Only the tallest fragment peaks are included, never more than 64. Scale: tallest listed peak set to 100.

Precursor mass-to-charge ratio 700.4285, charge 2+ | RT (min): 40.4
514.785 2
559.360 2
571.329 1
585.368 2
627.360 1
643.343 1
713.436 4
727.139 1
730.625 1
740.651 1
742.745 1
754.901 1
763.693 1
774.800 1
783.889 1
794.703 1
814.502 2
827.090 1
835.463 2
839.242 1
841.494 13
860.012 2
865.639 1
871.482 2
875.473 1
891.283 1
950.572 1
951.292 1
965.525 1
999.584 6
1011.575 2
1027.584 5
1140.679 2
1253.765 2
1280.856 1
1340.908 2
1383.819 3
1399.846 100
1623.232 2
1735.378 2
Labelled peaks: {"559.360": "y4", "585.368": "b5", "713.436": "b6", "841.494": "b7", "1027.584": "b8", "1140.679": "b9", "1253.765": "b10", "627.360": "b10^2+", "999.584": "y8-H2O", "1399.846": "prec"}
Best candidate: RLITTQQWLIK (confidence 99%)
Modified residues: none
Chemical formula: C65H110N18O16
Matched intensity: 76%
Protein's organism: Homo sapiens
Precursor neutral mass: 1398.842 Da
Order taken from the database: R1-T5

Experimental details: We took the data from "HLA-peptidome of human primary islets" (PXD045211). The material is from Homo sapiens. Sample conditions: material: pancreatic islets; clinical group: non-diabetic donor; treatment: none (untreated); extract: HLA class I-bound peptides (W6/32 immunoprecipitation). No protease was used to prepare these peptides. The instrument was timsTOF SCP.